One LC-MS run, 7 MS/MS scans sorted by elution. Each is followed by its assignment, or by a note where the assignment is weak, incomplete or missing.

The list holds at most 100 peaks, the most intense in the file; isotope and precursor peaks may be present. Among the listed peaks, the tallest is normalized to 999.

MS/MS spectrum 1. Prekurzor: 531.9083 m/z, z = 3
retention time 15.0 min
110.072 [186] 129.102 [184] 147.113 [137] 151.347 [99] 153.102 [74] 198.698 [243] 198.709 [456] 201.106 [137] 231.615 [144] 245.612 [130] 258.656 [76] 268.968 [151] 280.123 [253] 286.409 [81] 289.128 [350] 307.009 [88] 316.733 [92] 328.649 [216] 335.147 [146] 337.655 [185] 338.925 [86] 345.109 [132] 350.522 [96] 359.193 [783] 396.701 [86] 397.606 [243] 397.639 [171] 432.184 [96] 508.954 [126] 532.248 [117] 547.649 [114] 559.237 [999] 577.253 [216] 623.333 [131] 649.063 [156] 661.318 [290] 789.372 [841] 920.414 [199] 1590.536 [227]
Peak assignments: 147.113 (y1+), 359.193 (y3+), 661.318 (y6+), 789.372 (y8+), 920.414 (y9+), 245.612 (b5++), 577.253 (b6+), 289.128 (b6++), 337.655 (b7++), 129.102 (y1-H2O+), 559.237 (b6-H2O+), 280.123 (b6-H2O++), 328.649 (b7-H2O++), 110.072 (imm H)
Ranking:
1. HSHGASPMGASSQPDK: 0.90
Formula: C64H100N22O24S; Calculated monoisotopic mass: 1592.7002 Da; Matched intensity: 58%

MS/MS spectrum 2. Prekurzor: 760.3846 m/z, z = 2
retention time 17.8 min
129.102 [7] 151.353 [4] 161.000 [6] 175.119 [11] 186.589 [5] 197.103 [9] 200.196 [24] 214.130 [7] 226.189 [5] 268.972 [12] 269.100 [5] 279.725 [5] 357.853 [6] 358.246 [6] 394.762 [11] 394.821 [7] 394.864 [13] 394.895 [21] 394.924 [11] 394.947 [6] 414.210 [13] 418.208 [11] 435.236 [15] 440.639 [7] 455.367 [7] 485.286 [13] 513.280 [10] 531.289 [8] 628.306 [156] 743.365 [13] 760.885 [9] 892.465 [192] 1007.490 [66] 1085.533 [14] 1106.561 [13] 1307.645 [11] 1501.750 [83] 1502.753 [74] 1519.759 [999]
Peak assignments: 175.119 (y1+), 435.236 (y3+), 892.465 (y8+), 1007.490 (y9+), 1106.561 (y10+), 214.130 (b2+), 414.210 (b4+), 513.280 (b5+), 628.306 (b6+), 1085.533 (b11+), 418.208 (y3-NH3+), 197.103 (b2-NH3+), 485.286 (a5+), 1519.759 (precursor+)
Ranking:
1. GRAEVN[+0.9840]GSNAKPYR: 0.90
Formula: C63H102N22O22; Calculated monoisotopic mass: 1518.7539 Da; Matched intensity: 81%

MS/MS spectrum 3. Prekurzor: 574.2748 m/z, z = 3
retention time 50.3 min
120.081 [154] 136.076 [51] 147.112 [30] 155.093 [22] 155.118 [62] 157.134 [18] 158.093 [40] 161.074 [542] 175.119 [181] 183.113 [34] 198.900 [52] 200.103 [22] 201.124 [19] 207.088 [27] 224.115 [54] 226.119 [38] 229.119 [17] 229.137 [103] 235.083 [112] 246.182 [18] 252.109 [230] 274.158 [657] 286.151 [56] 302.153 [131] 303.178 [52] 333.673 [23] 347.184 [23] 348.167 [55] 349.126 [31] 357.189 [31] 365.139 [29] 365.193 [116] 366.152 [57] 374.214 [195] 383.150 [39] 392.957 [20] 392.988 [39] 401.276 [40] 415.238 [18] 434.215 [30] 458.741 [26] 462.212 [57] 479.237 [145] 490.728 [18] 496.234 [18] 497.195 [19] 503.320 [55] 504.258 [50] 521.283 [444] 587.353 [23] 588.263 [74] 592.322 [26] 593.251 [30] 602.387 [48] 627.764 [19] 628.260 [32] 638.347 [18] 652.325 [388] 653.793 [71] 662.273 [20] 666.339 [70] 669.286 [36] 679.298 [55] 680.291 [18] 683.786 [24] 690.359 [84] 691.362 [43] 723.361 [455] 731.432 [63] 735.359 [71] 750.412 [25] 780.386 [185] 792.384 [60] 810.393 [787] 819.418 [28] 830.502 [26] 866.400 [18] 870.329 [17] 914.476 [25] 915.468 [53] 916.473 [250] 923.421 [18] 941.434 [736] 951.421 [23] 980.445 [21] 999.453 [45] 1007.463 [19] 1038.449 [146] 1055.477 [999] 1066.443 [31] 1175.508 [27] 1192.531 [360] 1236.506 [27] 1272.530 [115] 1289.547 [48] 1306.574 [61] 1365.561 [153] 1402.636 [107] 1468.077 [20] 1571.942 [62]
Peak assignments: 175.119 (y1+), 303.178 (y2+), 374.214 (y3+), 521.283 (y4+), 652.325 (y5+), 723.361 (y6+), 810.393 (y7+), 941.434 (y8+), 1055.477 (y9+), 1192.531 (y10+), 1306.574 (y11+), 653.793 (y11++), 302.153 (b2+), 415.238 (b3+), 666.339 (b5+), 333.673 (b5++), 780.386 (b6+), 158.093 (y1-NH3+), 286.151 (y2-NH3+), 357.189 (y3-NH3+), 504.258 (y4-NH3+), 792.384 (y7-H2O+), 923.421 (y8-H2O+), 462.212 (y8-H2O++), 1038.449 (y9-NH3+), 1175.508 (y10-NH3+), 588.263 (y10-NH3++), 1289.547 (y11-NH3+), 1402.636 (y12-NH3+), 980.445 (b8-H2O+), 490.728 (b8-H2O++), 161.074 (a1+), 274.158 (a2+), 638.347 (a5+), 200.103 (internal-AQ), 224.115 (internal-NH-CO), 252.109 (internal-NH), 365.193 (internal-INH), 366.152 (internal-NHN), 383.150 (internal-HNM), 479.237 (internal-INHN), 497.195 (internal-NHNM), 120.081 (imm F)
Ranking:
1. [+57.0215]-MIINHNMSAMFAQR: 0.70

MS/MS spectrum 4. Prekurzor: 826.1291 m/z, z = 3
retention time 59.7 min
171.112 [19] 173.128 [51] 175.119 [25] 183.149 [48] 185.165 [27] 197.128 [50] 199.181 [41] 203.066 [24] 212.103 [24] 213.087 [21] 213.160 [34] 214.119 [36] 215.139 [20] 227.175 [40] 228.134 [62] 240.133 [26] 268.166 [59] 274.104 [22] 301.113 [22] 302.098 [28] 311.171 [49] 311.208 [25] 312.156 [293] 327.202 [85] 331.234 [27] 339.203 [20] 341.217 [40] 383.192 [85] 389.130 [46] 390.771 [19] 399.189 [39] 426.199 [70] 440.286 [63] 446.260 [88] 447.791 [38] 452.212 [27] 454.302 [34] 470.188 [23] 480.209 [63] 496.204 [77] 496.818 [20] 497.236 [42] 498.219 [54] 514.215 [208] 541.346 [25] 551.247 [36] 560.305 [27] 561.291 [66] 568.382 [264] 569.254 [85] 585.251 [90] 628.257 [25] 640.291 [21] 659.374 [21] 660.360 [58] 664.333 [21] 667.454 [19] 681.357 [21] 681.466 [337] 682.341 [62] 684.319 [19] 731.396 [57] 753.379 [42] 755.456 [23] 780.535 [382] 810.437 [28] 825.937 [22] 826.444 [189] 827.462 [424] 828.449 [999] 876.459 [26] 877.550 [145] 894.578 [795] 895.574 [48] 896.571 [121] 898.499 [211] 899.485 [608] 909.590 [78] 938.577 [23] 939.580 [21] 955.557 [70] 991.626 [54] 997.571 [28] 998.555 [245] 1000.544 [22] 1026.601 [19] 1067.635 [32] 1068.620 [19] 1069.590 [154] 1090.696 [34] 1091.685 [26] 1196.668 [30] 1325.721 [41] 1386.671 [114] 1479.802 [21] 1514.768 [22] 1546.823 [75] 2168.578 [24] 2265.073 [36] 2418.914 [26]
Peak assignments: 331.234 (y3+), 446.260 (y4+), 561.291 (y5+), 660.360 (y6+), 731.396 (y7+), 828.449 (y8+), 899.485 (y9+), 998.555 (y10+), 1069.590 (y11+), 1386.671 (y14+), 568.382 (b5+), 681.466 (b6+), 780.535 (b7+), 390.771 (b7++), 894.578 (b8+), 447.791 (b8++), 991.626 (b9+), 1090.696 (b10+), 810.437 (y8-H2O+), 339.203 (b3-NH3+), 877.550 (b8-NH3+), 171.112 (internal-AV), 185.165 (internal-VL-CO), 197.128 (internal-PV), 199.181 (internal-LI-CO), 203.066 (internal-DS), 212.103 (internal-NP), 213.160 (internal-VL), 214.119 (internal-VN), 227.175 (internal-LI), 228.134 (internal-VQ), 240.133 (internal-APA), 268.166 (internal-VAP), 274.104 (internal-SDA), 302.098 (internal-N[+0.9840]DA), 311.171 (internal-VNP), 312.156 (internal-PVD), 327.202 (internal-VQV), 341.217 (internal-QVL), 383.192 (internal-PAVN[+0.9840]), 389.130 (internal-DSDA), 399.189 (internal-PVDS), 426.199 (internal-NPVD), 440.286 (internal-VQVL), 454.302 (internal-QVLI), 498.219 (internal-PAVN[+0.9840]D), 514.215 (internal-PVDSD), 569.254 (internal-PAVN[+0.9840]DA), 585.251 (internal-PVDSDA), 895.574 (b8+ M+1)
Ranking:
1. KVQVLIVNPVDSDAVAPAVN[+0.9840]DAIK: 0.98
Formula: C110H186N28O36; Calculated monoisotopic mass: 2475.3585 Da; Matched intensity: 72%

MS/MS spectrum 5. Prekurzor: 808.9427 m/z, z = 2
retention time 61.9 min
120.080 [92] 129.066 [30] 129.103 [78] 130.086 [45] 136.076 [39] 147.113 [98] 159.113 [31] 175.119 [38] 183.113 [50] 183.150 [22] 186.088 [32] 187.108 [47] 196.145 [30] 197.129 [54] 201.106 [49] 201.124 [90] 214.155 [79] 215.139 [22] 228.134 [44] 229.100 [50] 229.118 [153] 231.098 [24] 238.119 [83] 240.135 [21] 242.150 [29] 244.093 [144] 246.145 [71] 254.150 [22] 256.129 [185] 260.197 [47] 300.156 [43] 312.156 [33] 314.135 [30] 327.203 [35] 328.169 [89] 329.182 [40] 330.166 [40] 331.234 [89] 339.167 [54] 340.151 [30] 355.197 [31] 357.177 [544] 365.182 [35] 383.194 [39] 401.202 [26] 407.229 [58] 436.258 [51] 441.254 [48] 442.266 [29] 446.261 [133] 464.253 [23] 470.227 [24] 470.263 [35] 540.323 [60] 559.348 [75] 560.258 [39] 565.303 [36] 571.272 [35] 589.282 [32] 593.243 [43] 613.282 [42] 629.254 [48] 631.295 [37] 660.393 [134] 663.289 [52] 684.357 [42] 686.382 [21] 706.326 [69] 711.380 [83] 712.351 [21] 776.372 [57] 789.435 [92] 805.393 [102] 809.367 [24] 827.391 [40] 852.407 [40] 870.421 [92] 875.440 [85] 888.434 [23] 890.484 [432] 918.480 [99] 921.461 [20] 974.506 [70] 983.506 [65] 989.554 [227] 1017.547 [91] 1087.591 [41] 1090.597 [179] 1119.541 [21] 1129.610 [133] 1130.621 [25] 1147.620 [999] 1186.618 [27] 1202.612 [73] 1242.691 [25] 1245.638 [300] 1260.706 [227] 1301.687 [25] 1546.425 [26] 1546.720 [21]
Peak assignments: 147.113 (y1+), 260.197 (y2+), 331.234 (y3+), 446.261 (y4+), 559.348 (y5+), 660.393 (y6+), 789.435 (y7+), 890.484 (y8+), 989.554 (y9+), 1090.597 (y10+), 1147.620 (y11+), 1260.706 (y12+), 229.118 (b2+), 357.177 (b3+), 470.263 (b4+), 129.103 (y1-H2O+), 130.086 (y1-NH3+), 1129.610 (y11-H2O+), 1242.691 (y12-H2O+), 339.167 (b3-H2O+), 340.151 (b3-NH3+), 201.124 (a2+), 329.182 (a3+), 442.266 (a4+), 197.129 (internal-TI-H2O), 214.155 (internal-QI-CO), 215.139 (internal-TI), 231.098 (internal-TE), 242.150 (internal-QI), 244.093 (internal-N[+0.9840]Q), 300.156 (internal-IDA), 312.156 (internal-VTE-H2O), 330.166 (internal-VTE), 401.202 (internal-TIDA), 1130.621 (y11-H2O+ M+1)
Ranking:
1. LN[+0.9840]QIGTVTETIDAIK: 0.95
Formula: C70H121N17O26; Calculated monoisotopic mass: 1615.8669 Da; Matched intensity: 57%

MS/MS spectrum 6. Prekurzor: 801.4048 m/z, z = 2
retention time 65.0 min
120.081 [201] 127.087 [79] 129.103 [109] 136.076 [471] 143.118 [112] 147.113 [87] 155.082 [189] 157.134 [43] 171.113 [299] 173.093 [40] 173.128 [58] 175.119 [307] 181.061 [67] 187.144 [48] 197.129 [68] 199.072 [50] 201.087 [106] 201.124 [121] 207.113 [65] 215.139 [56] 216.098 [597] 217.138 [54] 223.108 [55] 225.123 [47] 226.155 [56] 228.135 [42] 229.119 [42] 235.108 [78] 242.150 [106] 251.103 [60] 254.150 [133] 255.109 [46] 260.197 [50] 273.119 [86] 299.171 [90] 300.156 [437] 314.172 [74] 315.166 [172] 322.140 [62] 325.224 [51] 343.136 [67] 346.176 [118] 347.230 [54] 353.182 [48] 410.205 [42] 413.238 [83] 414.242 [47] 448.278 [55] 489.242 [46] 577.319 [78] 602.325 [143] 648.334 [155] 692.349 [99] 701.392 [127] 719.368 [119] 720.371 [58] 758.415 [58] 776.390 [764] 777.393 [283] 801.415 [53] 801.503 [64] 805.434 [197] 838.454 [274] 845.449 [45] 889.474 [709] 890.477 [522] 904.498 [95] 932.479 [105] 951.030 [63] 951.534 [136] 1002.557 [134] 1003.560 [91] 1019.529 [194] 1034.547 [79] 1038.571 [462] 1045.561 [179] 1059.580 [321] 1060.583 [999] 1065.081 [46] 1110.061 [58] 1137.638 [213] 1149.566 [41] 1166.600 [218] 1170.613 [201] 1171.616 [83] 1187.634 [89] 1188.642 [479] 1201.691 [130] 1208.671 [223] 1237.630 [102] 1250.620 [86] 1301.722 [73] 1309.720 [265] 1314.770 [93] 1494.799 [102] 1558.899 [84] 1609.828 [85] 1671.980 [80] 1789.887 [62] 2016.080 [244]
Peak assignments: 147.113 (y1+), 260.197 (y2+), 347.230 (y3+), 448.278 (y4+), 577.319 (y5+), 692.349 (y6+), 805.434 (y7+), 904.498 (y8+), 1019.529 (y9+), 1166.600 (y10+), 1237.630 (y11+), 201.124 (b2+), 129.103 (y1-H2O+), 1149.566 (y10-NH3+), 346.176 (b3-H2O+), 173.128 (a2+), 120.081 (imm F), 136.076 (imm Y)
Ranking:
1. ISYAFDVIDETSLK picked at isotope +1: 0.90
Formula: C73H113N15O25; Calculated monoisotopic mass: 1599.8032 Da; Matched intensity: 16%

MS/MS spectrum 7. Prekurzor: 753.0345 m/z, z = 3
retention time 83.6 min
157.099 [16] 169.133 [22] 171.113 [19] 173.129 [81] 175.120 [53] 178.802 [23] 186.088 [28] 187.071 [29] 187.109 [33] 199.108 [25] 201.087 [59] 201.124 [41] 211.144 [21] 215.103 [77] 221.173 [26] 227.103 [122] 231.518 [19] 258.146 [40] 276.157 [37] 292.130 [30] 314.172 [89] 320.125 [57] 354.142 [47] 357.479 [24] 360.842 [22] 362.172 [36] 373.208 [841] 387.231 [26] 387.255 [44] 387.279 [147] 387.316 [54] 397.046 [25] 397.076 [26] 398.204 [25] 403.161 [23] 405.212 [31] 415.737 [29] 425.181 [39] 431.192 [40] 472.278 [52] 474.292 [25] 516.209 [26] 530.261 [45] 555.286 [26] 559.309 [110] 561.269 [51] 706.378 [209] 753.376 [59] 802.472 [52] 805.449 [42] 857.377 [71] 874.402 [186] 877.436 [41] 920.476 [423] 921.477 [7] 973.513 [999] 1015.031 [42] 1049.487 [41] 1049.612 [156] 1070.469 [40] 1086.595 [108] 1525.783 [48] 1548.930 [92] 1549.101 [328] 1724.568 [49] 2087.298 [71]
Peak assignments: 276.157 (y2+), 373.208 (y3+), 187.109 (y3++), 472.278 (y4+), 559.309 (y5+), 706.378 (y6+), 805.449 (y7+), 920.476 (y8+), 320.125 (b3+), 561.269 (b5+), 874.402 (b8+), 258.146 (y2-H2O+), 857.377 (b8-NH3+), 292.130 (a3+), 362.172 (internal-DVF), 921.477 (y8+ M+1)
Ranking:
1. N[+0.9840]GFLQQNAFDSIDVFSVPEK picked at isotope +1: 0.90
Formula: C102H150N24O34; Calculated monoisotopic mass: 2255.0746 Da; Matched intensity: 38%

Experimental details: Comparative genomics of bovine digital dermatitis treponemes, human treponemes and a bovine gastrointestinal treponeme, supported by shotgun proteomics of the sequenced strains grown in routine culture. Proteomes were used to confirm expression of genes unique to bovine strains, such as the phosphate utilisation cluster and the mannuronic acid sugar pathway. Experimental condition: organism: Treponema phagedenis; material: cell pellet. Proteolytic enzyme: trypsin. Spectra were acquired on Q Exactive.